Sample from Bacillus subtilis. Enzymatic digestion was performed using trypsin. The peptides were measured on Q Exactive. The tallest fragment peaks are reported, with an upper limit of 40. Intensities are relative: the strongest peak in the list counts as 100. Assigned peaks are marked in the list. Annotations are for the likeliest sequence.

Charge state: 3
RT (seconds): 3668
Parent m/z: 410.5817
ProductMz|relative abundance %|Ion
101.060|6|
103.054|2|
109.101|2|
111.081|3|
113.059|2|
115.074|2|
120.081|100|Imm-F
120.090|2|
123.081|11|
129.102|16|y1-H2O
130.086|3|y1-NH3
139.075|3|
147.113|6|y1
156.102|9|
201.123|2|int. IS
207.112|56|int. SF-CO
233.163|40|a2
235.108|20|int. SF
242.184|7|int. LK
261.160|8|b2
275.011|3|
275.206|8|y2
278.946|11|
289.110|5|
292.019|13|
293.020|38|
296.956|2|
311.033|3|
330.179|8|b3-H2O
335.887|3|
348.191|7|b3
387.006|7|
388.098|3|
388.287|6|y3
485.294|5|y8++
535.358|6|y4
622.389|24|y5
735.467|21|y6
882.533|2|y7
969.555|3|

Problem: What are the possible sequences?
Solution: FISFLSFLKK [0.99]

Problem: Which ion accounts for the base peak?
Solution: It is Imm-F at m/z 120.081: the immonium ion of phenylalanine.